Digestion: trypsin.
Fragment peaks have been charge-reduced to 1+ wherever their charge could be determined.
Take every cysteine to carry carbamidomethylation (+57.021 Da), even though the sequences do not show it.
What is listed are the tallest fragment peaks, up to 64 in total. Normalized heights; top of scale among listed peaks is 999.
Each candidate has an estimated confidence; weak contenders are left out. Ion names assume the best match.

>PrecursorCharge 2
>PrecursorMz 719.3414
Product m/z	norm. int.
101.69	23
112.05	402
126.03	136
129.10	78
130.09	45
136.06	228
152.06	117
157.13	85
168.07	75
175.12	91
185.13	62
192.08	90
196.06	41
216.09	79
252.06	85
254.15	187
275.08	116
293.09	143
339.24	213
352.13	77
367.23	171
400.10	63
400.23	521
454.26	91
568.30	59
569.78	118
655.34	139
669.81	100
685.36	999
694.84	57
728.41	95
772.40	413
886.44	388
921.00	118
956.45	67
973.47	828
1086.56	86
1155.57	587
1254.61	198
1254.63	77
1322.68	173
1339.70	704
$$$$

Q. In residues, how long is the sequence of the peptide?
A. Length: 13 residues.

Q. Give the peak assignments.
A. y1 = 175.12; y3 = 400.23; y6 = 685.36; y7 = 772.40; y8 = 886.44; y9 = 973.47; y10 = 1086.56; b2 = 185.13; b3 = 352.13; y9-NH3 = 956.45; y11-H3PO4 = 1155.57; b3-H3PO4 = 254.15; b4-H3PO4 = 367.23; b7-H3PO4 = 655.34; a2 = 157.13

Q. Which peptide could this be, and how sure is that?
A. ALS[Phospho]LSNSPSTPQR
Assignment confidence: 0.99

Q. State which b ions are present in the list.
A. b2 and b3.

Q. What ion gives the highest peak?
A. It is y6 at m/z 685.36: the last 6 residues (PSTPQR), charge 1+.

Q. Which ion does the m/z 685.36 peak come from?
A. Assignment for m/z 685.36: y6, i.e. the last 6 residues (PSTPQR), charge 1+.

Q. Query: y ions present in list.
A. y1, y3, y6, y7, y8, y9 and y10.